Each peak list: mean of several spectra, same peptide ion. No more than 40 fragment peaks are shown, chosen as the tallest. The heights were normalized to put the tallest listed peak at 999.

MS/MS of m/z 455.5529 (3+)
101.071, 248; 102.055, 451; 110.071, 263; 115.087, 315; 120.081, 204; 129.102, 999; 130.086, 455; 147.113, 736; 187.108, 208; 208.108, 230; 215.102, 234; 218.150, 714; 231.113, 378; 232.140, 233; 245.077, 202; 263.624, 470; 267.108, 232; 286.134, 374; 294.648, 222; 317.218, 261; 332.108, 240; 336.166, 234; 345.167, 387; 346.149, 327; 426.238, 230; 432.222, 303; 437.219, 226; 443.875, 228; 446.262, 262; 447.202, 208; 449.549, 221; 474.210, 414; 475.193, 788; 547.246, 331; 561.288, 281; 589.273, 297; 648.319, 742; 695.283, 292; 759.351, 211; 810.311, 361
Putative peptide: QPHEPQSDEVAK
Reliability: confident, 99%
Alternative assignments: n/a
PTMs: none
Bonds covered: 8 of 11
From protein: Formate dehydrogenase, nitrate-inducible, major subunit (fdnG, P24183)
Species: Escherichia coli
Stretches of unproven order: Q1-E4
Peak labels: 147.113 = y1, 218.150 = y2, 317.218 = y3, 446.262 = y4, 561.288 = y5, 648.319 = y6, 437.219 = y8^2+, 589.273 = b5, 129.102 = y1-18, 130.086 = y1-17, 759.351 = y7-17, 208.108 = b2-18, 345.167 = b3-18, 346.149 = b3-17, 474.210 = b4-18, 475.193 = b4-17, 286.134 = b5-18^2+, 101.071 = a1, 449.549 = precursor-18^3+, 245.077 = internal DE, 267.108 = internal HE, 332.108 = internal SDE, 102.055 = immonium E, 110.071 = immonium H

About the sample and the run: Sample organism: Escherichia coli. The technique used to fragment the peptides was HCD.